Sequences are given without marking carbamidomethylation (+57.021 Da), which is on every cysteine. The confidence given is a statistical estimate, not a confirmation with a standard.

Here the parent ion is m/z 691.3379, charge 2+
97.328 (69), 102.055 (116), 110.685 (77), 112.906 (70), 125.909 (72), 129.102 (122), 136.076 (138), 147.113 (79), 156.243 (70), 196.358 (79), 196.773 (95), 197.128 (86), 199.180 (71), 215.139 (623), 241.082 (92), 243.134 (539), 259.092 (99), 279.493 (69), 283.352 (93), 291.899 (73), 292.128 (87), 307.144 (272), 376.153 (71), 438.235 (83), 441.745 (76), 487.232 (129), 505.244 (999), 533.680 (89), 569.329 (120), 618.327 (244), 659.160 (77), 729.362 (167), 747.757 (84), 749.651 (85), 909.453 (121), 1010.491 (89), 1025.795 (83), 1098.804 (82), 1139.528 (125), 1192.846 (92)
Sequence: IEETYQLPTCK
Reliability: 99%
Formula: C60H96N14O21S; Theoretical neutral mass: 1380.6595 Da; Precursor mass error: +1.3 ppm; Share of listed intensity explained: 68%; Protein: SEC23 interacting protein (sec23ip, A0A8C4E8B8); Position in protein: 779-789; Species: Dicentrarchus labrax; Measured neutral mass: 1380.661 Da; Order taken from the database: I1-E2, Y5-Q6, P8-T9
Peak assignments:
102.055	immonium E
129.102	y1-H2O+
136.076	immonium Y
147.113	y1+
215.139	a2+
241.082	int(EE-H2O)
243.134	b2+
259.092	int(EE)
292.128	int(YQ)
307.144	y2+
487.232	y4-H2O+
505.244	y4+
618.327	y5+
729.362	y6-NH3+
909.453	y7+
1010.491	y8+
1139.528	y9+

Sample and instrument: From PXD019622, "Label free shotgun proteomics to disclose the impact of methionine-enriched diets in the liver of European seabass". The specimen is from Dicentrarchus labrax. The sample: material: liver; time: 85 days of feeding. The digesting enzyme was trypsin. What were the spectra measured on? Q Exactive.